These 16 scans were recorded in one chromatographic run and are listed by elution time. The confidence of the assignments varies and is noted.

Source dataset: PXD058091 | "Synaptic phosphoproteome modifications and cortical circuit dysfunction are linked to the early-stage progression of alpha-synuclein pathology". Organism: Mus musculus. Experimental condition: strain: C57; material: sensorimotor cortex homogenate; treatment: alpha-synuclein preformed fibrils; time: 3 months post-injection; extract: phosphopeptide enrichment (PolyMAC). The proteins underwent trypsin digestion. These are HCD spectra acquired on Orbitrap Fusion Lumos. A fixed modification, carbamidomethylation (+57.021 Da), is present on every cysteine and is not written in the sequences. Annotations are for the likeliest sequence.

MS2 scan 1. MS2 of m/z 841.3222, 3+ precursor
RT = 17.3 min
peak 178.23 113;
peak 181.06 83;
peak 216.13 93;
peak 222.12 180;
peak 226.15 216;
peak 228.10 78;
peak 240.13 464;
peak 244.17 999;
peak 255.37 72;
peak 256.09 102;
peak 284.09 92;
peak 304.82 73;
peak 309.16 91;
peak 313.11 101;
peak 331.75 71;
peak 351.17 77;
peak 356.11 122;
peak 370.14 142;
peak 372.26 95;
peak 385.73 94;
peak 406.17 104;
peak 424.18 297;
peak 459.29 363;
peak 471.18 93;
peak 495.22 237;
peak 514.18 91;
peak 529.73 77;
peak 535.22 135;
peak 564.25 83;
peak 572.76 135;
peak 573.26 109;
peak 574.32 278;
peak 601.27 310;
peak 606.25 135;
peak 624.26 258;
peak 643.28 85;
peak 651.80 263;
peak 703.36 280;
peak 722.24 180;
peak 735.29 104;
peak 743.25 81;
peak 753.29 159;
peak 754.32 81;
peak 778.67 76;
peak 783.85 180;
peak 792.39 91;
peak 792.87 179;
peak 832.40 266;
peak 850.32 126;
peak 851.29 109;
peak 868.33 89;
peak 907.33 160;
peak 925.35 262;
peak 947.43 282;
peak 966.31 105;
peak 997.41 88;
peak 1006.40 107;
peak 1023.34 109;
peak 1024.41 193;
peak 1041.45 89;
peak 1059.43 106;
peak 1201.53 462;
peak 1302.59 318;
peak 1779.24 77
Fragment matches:
- 244.17: y2
- 240.13: b2
- 1201.53: y11-H3PO4
- 459.29: y4
- 1302.59: y12-H3PO4
- 601.27: y11-H3PO4++
- 424.18: b4-H3PO4
- 947.43: y8
- 703.36: y6
- 574.32: y5
- 832.40: y7
- 651.80: y12-H3PO4++
- 925.35: b9-H3PO4
- 624.26: b6-H3PO4
- 495.22: b5-H3PO4
- 226.15: y2-H2O
- 1024.41: b10-H3PO4
- 222.12: b2-H2O
- 722.24: b6
- 753.29: b7-H3PO4
- 572.76: y10-H3PO4++
- 1023.34: b9
- 851.29: b7
- 966.31: b8
- 372.26: y3
- 216.13: internal-SK
- 309.16: b3-H3PO4
- 868.33: b8-H3PO4
- 529.73: y9-NH3++
Candidate: (pyro)-QKS(ph)DAEEDGVTGS(ph)QDEEDSKPK
Certainty: near certain, 99%
Next best: none close
Mods: cyclisation to pyroglutamate on the N-terminus, phosphorylation on S3 and phosphorylation on S13
Intensity explained: 67%
Protein: Calnexin (Canx, P35564)
Taxon: Mus musculus
Neutral mass: 2520.945 Da
Residues the ladder does not order: Q1-K2, S3-E6, V10-Q14, P21-K22

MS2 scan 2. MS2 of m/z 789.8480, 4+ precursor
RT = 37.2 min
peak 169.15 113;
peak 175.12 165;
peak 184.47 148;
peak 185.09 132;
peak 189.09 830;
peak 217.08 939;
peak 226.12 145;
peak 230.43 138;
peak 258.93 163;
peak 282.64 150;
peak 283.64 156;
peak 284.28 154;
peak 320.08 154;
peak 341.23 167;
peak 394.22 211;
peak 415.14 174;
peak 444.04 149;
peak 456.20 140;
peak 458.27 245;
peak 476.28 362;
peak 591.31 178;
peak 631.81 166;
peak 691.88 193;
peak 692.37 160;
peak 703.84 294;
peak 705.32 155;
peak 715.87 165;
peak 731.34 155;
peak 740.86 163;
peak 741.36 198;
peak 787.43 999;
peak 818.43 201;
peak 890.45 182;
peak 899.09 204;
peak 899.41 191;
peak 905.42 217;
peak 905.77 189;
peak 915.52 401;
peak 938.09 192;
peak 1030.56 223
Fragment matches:
- 787.43: y7
- 217.08: b2
- 189.09: a2
- 915.52: y8
- 476.28: y4
- 703.84: y13++
- 458.27: y8++
- 1030.56: y9
- 905.42: y25+++
- 394.22: y7++
- 591.31: y5
- 631.81: y11++
- 175.12: y1
Candidate: SEEPDSDTKHSSSS(ph)PVSGTMDKPVDLSTR
Certainty: toss-up, 45%
Next best: SEEPDSDTKHSSS(ph)SPVSGTMDKPVDLSTR, long shot, 10%; SEEPDSDTKHSS(ph)SSPVSGTMDKPVDLSTR, long shot, 10%; SEEPDSDTKHS(ph)SSSPVSGTMDKPVDLSTR, long shot, 10%
Neutral mass: 3155.363 Da

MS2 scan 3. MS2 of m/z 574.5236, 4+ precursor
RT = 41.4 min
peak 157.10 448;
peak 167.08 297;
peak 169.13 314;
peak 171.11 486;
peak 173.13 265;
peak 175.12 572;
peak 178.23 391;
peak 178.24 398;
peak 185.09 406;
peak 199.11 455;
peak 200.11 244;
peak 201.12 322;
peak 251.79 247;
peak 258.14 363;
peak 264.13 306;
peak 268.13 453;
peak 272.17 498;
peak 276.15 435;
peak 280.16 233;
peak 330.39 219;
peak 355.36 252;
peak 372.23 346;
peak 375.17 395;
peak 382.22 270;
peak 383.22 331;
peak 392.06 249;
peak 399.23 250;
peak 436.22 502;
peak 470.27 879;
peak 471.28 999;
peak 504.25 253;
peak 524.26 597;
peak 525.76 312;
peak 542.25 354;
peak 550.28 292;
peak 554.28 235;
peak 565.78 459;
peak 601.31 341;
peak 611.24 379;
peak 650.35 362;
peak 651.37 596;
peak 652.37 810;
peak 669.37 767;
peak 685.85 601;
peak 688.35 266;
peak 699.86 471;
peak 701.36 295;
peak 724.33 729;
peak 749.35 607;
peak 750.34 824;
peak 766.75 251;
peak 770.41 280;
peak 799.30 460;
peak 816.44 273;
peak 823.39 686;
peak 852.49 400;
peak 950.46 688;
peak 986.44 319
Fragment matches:
- 724.33: b7
- 823.39: b8
- 175.12: y1
- 272.17: y2
- 799.30: y7
- 611.24: b6
Candidate: TDHGAEIVYKSPVVSGDTS(ph)PR
Certainty: toss-up, 55%
Next best: TDHGAEIVYKSPVVSGDT(ph)SPR, long shot, 15%; TDHGAEIVYKSPVVS(ph)GDTSPR, long shot, 15%
Protein: Microtubule-associated protein tau (Mapt, P10637)
Taxon: Mus musculus
Neutral mass: 2294.065 Da

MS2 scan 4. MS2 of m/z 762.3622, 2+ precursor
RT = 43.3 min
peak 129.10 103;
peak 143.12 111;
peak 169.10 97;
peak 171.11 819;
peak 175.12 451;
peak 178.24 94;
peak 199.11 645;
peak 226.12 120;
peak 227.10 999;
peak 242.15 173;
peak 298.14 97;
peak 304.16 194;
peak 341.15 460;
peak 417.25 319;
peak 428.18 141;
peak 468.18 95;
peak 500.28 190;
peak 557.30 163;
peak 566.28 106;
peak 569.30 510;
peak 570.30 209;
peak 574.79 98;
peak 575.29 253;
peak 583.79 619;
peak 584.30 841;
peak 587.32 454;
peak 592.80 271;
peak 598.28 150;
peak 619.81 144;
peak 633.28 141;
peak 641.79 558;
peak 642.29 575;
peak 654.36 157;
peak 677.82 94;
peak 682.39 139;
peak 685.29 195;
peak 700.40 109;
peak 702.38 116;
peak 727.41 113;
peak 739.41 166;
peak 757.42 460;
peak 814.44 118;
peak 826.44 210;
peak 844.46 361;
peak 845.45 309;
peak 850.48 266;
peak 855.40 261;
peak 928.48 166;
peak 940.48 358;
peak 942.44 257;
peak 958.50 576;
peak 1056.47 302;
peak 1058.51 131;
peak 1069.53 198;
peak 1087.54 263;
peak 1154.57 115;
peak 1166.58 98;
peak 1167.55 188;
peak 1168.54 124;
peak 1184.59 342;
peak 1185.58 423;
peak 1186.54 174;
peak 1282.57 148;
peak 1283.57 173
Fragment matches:
- 227.10: internal-PE
- 171.11: b2
- 199.11: internal-PE-CO
- 958.50: y9-H3PO4
- 642.29: y11++ M+1
- 641.79: y11++
- 757.42: y7-H3PO4
- 341.15: internal-PEN
- 587.32: y5-H3PO4
- 175.12: y1
- 1185.58: y11-H3PO4 M+1
- 844.46: y8-H3PO4
- 1184.59: y11-H3PO4
- 417.25: y3
- 1056.47: y9
- 592.80: y11-H3PO4++
- 1087.54: y10-H3PO4
- 855.40: y7
- 685.29: y5
- 304.16: y2
- 500.28: y4-H3PO4
- 1283.57: y11 M+1
- 242.15: b3
- 598.28: internal-PENSGI
- 1282.57: y11
- 428.18: internal-PENS
- 633.28: y11-NH3++
- 226.12: internal-GAP
- 143.12: a2
- 700.40: y6-H3PO4
- 298.14: internal-APE
- 169.10: internal-AP
Candidate: LGAPENSGIST(ph)LER
Certainty: likely, 80%
Next best: LGAPENSGIS(ph)TLER, long shot, 20%
Protein: FERM, ARHGEF and pleckstrin domain-containing protein 1 (Farp1, F8VPU2)
Taxon: Mus musculus
Neutral mass: 1522.710 Da

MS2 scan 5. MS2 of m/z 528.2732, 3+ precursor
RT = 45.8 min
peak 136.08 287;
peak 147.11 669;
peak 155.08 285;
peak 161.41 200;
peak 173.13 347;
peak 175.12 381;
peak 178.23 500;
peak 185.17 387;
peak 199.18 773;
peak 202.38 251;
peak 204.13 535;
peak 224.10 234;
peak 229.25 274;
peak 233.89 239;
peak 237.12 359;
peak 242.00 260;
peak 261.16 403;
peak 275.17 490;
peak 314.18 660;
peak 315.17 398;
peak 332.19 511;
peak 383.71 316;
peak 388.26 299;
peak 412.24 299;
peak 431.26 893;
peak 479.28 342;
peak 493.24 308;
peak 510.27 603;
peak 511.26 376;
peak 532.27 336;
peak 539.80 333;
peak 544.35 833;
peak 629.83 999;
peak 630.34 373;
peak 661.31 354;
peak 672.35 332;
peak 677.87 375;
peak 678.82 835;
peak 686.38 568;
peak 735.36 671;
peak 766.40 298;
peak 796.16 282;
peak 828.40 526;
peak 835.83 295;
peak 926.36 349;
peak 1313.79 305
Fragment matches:
- 629.83: y11-H3PO4++
- 431.26: y4
- 678.82: y11++
- 544.35: y5
- 199.18: a2
- 735.36: y12++
- 147.11: y1
- 314.18: y3-H2O
- 686.38: y12-H3PO4++
- 204.13: y2
- 828.40: b7-H3PO4
- 332.19: y3
- 315.17: y3-NH3
Candidate: ILDRCS(ph)TILVQGK
Certainty: likely, 70%
Next best: ILDRCST(ph)ILVQGK, long shot, 25%
Protein: Sodium/potassium-transporting ATPase subunit alpha-2 (Atp1a2, Q6PIE5)
Taxon: Mus musculus
Neutral mass: 1581.798 Da

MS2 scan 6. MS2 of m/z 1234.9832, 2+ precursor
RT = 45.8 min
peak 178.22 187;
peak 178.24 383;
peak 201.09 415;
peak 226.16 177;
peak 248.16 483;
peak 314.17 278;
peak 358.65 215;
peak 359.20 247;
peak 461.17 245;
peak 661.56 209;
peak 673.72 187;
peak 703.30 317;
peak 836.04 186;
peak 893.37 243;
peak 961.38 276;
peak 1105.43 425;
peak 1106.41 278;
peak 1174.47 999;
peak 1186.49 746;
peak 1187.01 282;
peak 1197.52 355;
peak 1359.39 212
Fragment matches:
- 1174.47: y10-H3PO4
- 248.16: y2
- 201.09: b2
- 1197.52: b10
- 703.30: b6
- 314.17: b3
- 961.38: b8
- 359.20: y3-H2O
- 893.37: y7
Candidate: AELEEMEEVHPS(ph)DEEEEETK
Certainty: very likely, 90%
Next best: none close
Mods: phosphorylation on S12
Intensity explained: 49%
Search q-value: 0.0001
Protein: Microtubule-associated protein 1A (Map1a, Q9QYR6)
Taxon: Mus musculus
Neutral mass: 2467.952 Da
Residues the ladder does not order: A1-E2, E4-M6, V9-H10, P11-D13, T19-K20

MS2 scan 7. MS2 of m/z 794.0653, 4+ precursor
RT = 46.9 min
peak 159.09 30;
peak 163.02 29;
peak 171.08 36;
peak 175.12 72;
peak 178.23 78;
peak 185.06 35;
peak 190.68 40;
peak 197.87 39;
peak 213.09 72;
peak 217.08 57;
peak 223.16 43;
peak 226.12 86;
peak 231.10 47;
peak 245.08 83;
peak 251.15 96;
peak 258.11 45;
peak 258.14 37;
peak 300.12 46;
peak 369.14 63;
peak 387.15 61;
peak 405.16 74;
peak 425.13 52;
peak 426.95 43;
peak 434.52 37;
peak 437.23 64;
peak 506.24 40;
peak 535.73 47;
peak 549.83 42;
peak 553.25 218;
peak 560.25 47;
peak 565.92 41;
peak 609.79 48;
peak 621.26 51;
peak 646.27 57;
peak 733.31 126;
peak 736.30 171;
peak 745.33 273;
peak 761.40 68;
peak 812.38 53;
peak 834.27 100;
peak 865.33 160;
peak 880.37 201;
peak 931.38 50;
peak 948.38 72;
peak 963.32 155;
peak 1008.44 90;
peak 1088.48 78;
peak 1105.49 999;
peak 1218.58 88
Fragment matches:
- 1105.49: y9
- 553.25: y9++
- 880.37: y7
- 736.30: b7-H3PO4
- 865.33: b8-H3PO4
- 963.32: b8
- 733.31: y6
- 834.27: b7
- 251.15: b2
- 1008.44: y8
- 1218.58: y10
- 226.12: internal-PQ
- 245.08: internal-ED
- 405.16: internal-ESST
- 213.09: internal-ET-H2O
- 175.12: y1
- 217.08: internal-ES
- 646.27: y5
- 621.26: b6-H3PO4
- 609.79: y10++
- 231.10: internal-ET
- 223.16: a2
- 506.24: b5-H3PO4
Candidate: HLGS(ph)EDDETNDEESSTEIPQFSSCSHR
Certainty: very likely, 90%
Next best: none close
Mods: phosphorylation on S4
Intensity explained: 68%
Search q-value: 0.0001
Protein: Microtubule-associated serine/threonine-protein kinase 3 (Mast3, Q3U214)
Taxon: Mus musculus
Neutral mass: 3172.232 Da
Residues the ladder does not order: H1-L2, G3-D7, T9-E17, S23-H26

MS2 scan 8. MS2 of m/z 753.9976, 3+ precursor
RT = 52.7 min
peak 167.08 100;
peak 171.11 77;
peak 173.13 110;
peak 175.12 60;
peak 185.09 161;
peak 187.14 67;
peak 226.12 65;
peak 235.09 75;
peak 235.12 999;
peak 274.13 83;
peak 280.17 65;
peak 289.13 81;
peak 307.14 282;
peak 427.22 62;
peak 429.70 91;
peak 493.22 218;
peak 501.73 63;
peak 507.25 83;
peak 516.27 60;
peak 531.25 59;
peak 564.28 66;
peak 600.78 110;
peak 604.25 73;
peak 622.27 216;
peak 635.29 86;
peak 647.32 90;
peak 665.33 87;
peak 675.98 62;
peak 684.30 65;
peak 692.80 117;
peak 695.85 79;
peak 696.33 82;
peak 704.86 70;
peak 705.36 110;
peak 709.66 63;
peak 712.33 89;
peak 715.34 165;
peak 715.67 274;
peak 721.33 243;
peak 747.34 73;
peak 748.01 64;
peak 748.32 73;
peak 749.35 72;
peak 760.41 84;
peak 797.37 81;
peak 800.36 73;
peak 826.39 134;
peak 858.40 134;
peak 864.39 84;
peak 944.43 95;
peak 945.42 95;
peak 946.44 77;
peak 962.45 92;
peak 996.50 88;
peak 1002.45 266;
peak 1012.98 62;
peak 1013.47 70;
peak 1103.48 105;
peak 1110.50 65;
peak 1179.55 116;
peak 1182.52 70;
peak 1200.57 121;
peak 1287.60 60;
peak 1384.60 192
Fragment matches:
- 235.12: b2
- 307.14: y2
- 1002.45: y8
- 721.33: y5
- 493.22: y3
- 622.27: y4
- 1384.60: b13-H2O
- 185.09: internal-PS
- 858.40: y6
- 1200.57: y10
- 692.80: b13-H2O++
- 600.78: y10++
- 1103.48: y9
- 167.08: internal-PS-H2O
- 945.42: y7
- 962.45: b9-H3PO4
- 429.70: y6++
- 647.32: b6-H2O
- 665.33: b6
- 635.29: y11-H3PO4++
- 760.41: b7-H2O
- 864.39: y15-H3PO4++
- 289.13: y2-H2O
- 604.25: y4-H2O
- 748.32: precursor-NH3+++
- 749.35: y13-H3PO4++
- 1182.52: y10-H2O
- 564.28: b5
- 748.01: precursor-H2O+++
- 501.73: y8++
- 427.22: internal-PSIE
- 1012.98: y18-H3PO4++
Candidate: HPSIETLDS(ph)PTGSHVEWCK
Certainty: near certain, 99%
Next best: none close
Mods: phosphorylation on S9
Intensity explained: 62%
Protein: Phosphatidylinositol-3-phosphate phosphatase MTMR1 (Mtmr1, Q9Z2C4)
Taxon: Mus musculus
Neutral mass: 2258.971 Da
Residues the ladder does not order: H1-P2, S3-E5, L7-S9, C18-K19

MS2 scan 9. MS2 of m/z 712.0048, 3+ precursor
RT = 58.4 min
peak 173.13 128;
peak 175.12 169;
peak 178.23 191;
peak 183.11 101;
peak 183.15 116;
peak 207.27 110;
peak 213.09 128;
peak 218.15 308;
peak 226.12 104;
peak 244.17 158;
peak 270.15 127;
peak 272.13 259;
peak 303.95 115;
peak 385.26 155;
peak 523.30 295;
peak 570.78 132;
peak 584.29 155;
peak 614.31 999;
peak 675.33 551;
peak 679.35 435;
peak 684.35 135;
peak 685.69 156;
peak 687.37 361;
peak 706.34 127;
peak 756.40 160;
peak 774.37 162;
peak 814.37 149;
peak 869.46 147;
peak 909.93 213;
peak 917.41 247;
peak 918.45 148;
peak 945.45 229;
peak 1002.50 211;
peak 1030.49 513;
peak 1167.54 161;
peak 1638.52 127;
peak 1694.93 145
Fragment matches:
- 675.33: b12-H3PO4++
- 1030.49: b9
- 679.35: precursor-H3PO4+++
- 687.37: y7
- 218.15: y2
- 272.13: b2
- 917.41: b8
- 945.45: b18-H3PO4++
- 909.93: b17-H3PO4++
- 1002.50: a9
- 774.37: b14-H3PO4++
- 584.29: b10++
- 869.46: y9-H3PO4
- 213.09: internal-DP
- 270.15: internal-PTA
Candidate: RDPFQESGLHLS(ph)PTAAEAK
Certainty: near certain, 99%
Next best: none close
Mods: phosphorylation on S12
Intensity explained: 50%
Protein: Na(+)/H(+) exchange regulatory cofactor NHE-RF2 (Nherf2, Q9JHL1)
Taxon: Mus musculus
Neutral mass: 2132.993 Da
Residues the ladder does not order: R1-D2, P3-G8, L11-S12, P13-E17, A18-K19

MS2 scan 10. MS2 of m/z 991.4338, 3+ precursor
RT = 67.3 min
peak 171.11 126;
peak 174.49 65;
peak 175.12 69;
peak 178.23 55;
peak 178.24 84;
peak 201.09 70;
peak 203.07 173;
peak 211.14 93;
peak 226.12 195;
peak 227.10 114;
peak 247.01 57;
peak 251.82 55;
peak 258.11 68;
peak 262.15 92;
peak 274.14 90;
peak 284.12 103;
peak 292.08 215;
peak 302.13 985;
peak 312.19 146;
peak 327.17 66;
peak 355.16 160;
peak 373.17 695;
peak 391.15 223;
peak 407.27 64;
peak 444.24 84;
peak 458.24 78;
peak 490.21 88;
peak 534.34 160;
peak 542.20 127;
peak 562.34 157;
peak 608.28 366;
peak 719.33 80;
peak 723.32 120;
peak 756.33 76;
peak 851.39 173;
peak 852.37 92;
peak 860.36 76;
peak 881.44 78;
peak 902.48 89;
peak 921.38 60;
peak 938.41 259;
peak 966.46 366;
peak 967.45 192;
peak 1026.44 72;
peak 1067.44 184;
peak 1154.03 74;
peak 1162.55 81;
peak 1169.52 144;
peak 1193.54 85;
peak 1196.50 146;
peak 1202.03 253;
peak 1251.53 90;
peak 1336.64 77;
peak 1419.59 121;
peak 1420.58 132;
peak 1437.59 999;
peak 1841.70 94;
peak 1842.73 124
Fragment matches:
- 1437.59: y14
- 302.13: b3
- 373.17: b4
- 608.28: y5
- 938.41: y9
- 1202.03: y23-H3PO4++
- 1067.44: y10
- 203.07: b2
- 355.16: b4-H2O
- 562.34: internal-PLTLH
- 312.19: internal-PLT
- 1420.58: y14-NH3
- 171.11: internal-VA
- 1419.59: y14-H2O
- 284.12: b3-H2O
- 211.14: internal-PL
- 262.15: y2
- 274.14: a3
- 175.12: y1
Candidate: SDVAVPLTLHGYS(ph)DPGSEESGADCSVSR
Certainty: toss-up, 50%
Next best: SDVAVPLT(ph)LHGYSDPGSEESGADCSVSR, long shot, 35%
Protein: MAP6 domain-containing protein 1 (Map6d1, Q14BB9)
Taxon: Mus musculus
Neutral mass: 2971.280 Da

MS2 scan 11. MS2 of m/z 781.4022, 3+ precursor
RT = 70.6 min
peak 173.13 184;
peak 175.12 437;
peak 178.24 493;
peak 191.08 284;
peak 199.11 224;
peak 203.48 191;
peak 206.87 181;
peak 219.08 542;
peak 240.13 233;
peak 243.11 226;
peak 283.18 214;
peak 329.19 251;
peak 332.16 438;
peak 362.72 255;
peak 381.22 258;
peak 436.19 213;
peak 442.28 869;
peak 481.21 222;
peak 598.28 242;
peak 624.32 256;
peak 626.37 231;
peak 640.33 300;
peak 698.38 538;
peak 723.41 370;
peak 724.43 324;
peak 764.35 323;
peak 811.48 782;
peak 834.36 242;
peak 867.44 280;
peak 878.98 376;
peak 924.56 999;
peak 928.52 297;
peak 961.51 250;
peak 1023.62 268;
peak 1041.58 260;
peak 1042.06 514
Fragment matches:
- 924.56: y8
- 442.28: y4
- 811.48: y7
- 698.38: y6
- 175.12: y1
- 1023.62: y9
- 240.13: b3-H2O
Candidate: VASIQS(ph)EPGQQNVLLQQPLGR
Certainty: toss-up, 50%
Next best: VAS(ph)IQSEPGQQNVLLQQPLGR, toss-up, 40%
Protein: Protein unc-80 homolog (Unc80, Q8BLN6)
Taxon: Mus musculus
Neutral mass: 2341.185 Da

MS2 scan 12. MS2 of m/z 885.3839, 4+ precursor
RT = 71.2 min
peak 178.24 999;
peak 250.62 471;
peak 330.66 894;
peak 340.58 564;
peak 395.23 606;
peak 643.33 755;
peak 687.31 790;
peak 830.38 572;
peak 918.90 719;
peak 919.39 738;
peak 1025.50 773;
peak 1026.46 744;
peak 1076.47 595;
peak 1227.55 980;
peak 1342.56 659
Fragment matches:
- 1227.55: y11
- 687.31: b6
- 1025.50: y9
- 643.33: y5
- 1342.56: y12
- 395.23: b4-H3PO4
Candidate: T(ph)PLTPPPASGTSSNTDVCSVFDSDHSASPFHSR
Certainty: toss-up, 40%
Next best: TPLT(ph)PPPASGTSSNTDVCSVFDSDHSASPFHSR, long shot, 10%
Neutral mass: 3537.506 Da

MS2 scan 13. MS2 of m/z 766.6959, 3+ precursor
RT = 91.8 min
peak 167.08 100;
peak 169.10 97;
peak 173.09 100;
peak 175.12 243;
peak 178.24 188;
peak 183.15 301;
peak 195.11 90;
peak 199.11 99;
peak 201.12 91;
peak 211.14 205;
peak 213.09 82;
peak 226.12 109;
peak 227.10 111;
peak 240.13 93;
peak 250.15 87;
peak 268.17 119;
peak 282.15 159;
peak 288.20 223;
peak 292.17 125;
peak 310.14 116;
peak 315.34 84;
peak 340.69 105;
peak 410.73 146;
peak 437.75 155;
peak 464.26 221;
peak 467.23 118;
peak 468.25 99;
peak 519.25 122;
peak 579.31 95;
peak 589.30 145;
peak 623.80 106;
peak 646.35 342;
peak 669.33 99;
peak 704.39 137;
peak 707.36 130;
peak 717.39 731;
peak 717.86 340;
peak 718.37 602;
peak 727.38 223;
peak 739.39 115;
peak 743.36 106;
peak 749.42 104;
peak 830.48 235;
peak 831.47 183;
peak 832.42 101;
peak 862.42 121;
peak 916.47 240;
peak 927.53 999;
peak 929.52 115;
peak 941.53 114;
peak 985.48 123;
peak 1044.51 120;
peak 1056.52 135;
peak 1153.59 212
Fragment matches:
- 927.53: y8
- 717.39: y6
- 646.35: y5
- 183.15: internal-LP-CO
- 175.12: y1
- 830.48: y7
- 288.20: y2
- 464.26: y8++
- 211.14: internal-LP
- 310.14: b3-H3PO4
- 227.10: b2
- 173.09: internal-AT
- 199.11: a2
- 201.12: internal-SI
Candidate: EPT(ph)PSIASDIS(ph)LPIATQELR
Certainty: long shot, 25%
Next best: EPT(ph)PS(ph)IASDISLPIATQELR, long shot, 20%; EPT(ph)PSIAS(ph)DISLPIATQELR, long shot, 20%; EPTPSIAS(ph)DIS(ph)LPIATQELR, long shot, 5%
Neutral mass: 2297.066 Da

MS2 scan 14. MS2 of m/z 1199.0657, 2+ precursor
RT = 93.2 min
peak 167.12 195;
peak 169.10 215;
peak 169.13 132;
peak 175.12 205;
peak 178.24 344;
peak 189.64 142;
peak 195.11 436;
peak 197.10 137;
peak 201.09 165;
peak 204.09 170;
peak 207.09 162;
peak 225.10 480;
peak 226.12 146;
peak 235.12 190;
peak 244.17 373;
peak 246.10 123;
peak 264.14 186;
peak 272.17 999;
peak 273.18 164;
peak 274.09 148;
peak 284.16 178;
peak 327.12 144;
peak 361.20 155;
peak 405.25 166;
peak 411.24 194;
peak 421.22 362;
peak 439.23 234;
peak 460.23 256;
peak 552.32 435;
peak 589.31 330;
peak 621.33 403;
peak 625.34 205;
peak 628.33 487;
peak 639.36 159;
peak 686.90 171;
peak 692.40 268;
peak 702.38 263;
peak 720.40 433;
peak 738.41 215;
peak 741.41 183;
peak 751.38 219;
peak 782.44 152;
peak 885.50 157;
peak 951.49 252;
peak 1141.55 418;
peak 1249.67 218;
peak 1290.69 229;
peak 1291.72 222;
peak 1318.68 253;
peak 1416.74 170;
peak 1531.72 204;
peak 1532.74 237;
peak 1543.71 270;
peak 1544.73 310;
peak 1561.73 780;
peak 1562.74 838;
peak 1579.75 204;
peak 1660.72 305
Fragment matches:
- 272.17: y2
- 1562.74: y15-H3PO4 M+1
- 1561.73: y15-H3PO4
- 225.10: b2
- 552.32: b5
- 720.40: b7-H2O
- 621.33: b6-H2O
- 421.22: b4-H2O
- 439.23: b4
- 738.41: b7
- 175.12: y1
- 411.24: a4
- 284.16: internal-SVP
- 207.09: b2-H2O
- 639.36: b6
Candidate: HSTLLSVPDSTLASMFSPSS(ph)PR
Certainty: likely, 65%
Next best: HSTLLSVPDSTLASMFS(ph)PSSPR, long shot, 10%; HSTLLSVPDSTLAS(ph)MFSPSSPR, long shot, 5%; HSTLLSVPDSTLASMFSPS(ph)SPR, long shot, 5%
Protein: BTB/POZ domain-containing protein KCTD8 (Kctd8, Q50H33)
Taxon: Mus musculus
Neutral mass: 2396.117 Da

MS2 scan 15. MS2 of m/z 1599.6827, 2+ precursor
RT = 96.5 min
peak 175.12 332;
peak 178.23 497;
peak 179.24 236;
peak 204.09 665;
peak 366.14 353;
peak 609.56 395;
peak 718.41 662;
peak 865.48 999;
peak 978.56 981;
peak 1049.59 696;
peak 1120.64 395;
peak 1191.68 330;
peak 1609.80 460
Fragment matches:
- 865.48: y7
- 978.56: y8
- 1049.59: y9
- 718.41: y6
- 1609.80: y15
- 1120.64: y10
- 175.12: y1
- 1191.68: y11
Candidate: VYQTS(ph)PTDEDEEDDESSAAALFTSELLR
Certainty: toss-up, 60%
Next best: VYQT(ph)SPTDEDEEDDESSAAALFTSELLR, long shot, 15%; VYQTSPT(ph)DEDEEDDESSAAALFTSELLR, long shot, 5%
Neutral mass: 3197.351 Da

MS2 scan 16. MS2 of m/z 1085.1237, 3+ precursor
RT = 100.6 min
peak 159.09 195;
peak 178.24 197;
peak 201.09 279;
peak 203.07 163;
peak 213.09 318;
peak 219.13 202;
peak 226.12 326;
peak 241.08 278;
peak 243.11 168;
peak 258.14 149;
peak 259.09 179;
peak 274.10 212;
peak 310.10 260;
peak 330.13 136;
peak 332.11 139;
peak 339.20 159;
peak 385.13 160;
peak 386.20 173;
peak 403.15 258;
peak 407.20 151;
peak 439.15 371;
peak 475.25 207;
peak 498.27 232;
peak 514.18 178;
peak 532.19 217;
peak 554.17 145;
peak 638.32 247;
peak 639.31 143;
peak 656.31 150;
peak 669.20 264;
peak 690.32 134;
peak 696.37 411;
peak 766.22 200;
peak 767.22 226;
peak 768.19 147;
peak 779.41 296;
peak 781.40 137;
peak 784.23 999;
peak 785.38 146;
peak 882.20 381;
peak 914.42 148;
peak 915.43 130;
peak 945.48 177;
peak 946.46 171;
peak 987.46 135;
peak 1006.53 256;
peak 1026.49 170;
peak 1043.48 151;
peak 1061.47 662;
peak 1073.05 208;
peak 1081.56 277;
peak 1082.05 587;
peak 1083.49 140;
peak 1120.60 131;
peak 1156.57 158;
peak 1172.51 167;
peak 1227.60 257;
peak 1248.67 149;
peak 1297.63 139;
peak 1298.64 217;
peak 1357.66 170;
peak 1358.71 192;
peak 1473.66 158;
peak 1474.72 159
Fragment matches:
- 882.20: b7-H3PO4
- 241.08: b2-H3PO4
- 638.32: y5
- 1298.64: y11 M+1
- 475.25: y4
- 386.20: y3-H2O
- 1473.66: y26-H3PO4++
- 258.14: y2-NH3
- 914.42: y7
- 785.38: y6
- 1297.63: y11
Candidate: (ac)-S(ph)ES(ph)EDDDIPQLSSHTLAALQEFYAEQK
Certainty: long shot, 35%
Next best: (ac)-SESEDDDIPQLS(ph)S(ph)HTLAALQEFYAEQK, long shot, 10%; (ac)-SES(ph)EDDDIPQLS(ph)SHTLAALQEFYAEQK, long shot, 10%; (ac)-SES(ph)EDDDIPQLSS(ph)HTLAALQEFYAEQK, long shot, 5%
Neutral mass: 3252.349 Da